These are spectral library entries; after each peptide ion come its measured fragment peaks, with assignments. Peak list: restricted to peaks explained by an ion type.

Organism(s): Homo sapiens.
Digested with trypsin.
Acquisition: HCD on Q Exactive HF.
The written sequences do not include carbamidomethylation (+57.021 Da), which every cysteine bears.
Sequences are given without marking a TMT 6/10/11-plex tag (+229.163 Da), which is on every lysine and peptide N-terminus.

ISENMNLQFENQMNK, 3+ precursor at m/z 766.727
BEGIN PEAKS
120.081 <40> <immonium F>
200.139 <7> <int. NL-CO>
214.155 <2> <int. LQ-CO>
226.082 <13> <int. EN-H2O>
228.135 <5> <int. NL>
230.170 <100> <intact tag>
242.150 <7> <int. LQ>
243.109 <8> <int. NQ>
244.093 <3> <int. EN>
246.091 <7> <int. NM>
248.139 <4> <int. QF-CO>
249.123 <7> <int. FE-CO>
259.108 <5> <int. FE-H2O>
276.134 <4> <int. QF>
277.118 <8> <int. FE>
315.259 <11> <a1>
343.254 <24> <b1>
376.276 <36> <y1>
389.218 <2> <int. LQF>
391.161 <2> <int. FEN>
430.286 <12> <b2>
472.309 <2> <y2-H2O>
473.293 <9> <y2-NH3>
490.319 <55> <y2>
531.334 <7> <a3>
541.319 <3> <b3-H2O>
559.329 <26> <b3>
603.348 <3> <y3-H2O>
621.360 <43> <y3>
645.377 <10> <a4>
655.362 <4> <b4-H2O>
673.372 <94> <b4>
732.391 <9> <y4-NH3>
749.418 <10> <y4>
776.417 <15> <a5>
804.412 <45> <b5>
846.434 <5> <y5-NH3>
863.461 <15> <y5>
890.461 <14> <a6>
900.443 <3> <b6-H2O>
901.427 <6> <b6-NH3>
918.456 <84> <b6>
974.493 <3> <y6-H2O>
975.476 <5> <y6-NH3>
992.504 <7> <y6>
1003.545 <6> <a7>
1031.540 <19> <b7>
1122.545 <3> <y7-NH3>
1139.572 <5> <y7>
1142.573 <3> <b8-NH3>
1159.598 <11> <b8>
END PEAKS
Chance of being right: 99%

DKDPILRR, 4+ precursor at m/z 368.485
BEGIN PEAKS
112.087 <17> <immonium R-NH3>
157.108 <6> <y1-H2O>
158.092 <9> <y1-NH3>
175.119 <72> <y1>
222.656 <4> <y3(2+)>
230.170 <73> <intact tag>
279.198 <4> <y4(2+)>
314.193 <7> <y2-NH3>
319.211 <12> <y5-NH3(2+)>
327.724 <100> <y5(2+)>
345.197 <20> <b1>
351.731 <16> <b2(2+)>
409.245 <94> <b3(2+)>
427.278 <34> <y3-NH3>
444.304 <15> <y3>
457.770 <7> <b4(2+)>
480.329 <8> <int. PILR>
540.362 <20> <y4-NH3>
557.390 <8> <y4>
637.415 <8> <y5-NH3>
END PEAKS
Chance of being right: 99%

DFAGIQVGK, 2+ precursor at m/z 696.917
BEGIN PEAKS
120.081 <60> <immonium F>
230.170 <100> <intact tag>
276.134 <3> <int. FAG>
299.171 <3> <int. GIQ>
345.197 <55> <b1>
376.276 <41> <y1>
433.297 <37> <y2>
464.271 <20> <a2>
492.266 <27> <b2>
532.366 <21> <y3>
535.308 <7> <a3>
563.303 <22> <b3>
620.324 <53> <b4>
642.414 <4> <y4-H2O>
643.397 <8> <y4-NH3>
660.424 <16> <y4>
705.413 <20> <a5>
733.408 <25> <b5>
773.508 <5> <y5>
830.530 <13> <y6>
833.469 <6> <a6>
861.468 <33> <b6>
901.567 <10> <y7>
960.536 <8> <b7>
1048.636 <7> <y8>
END PEAKS
Chance of being right: 99%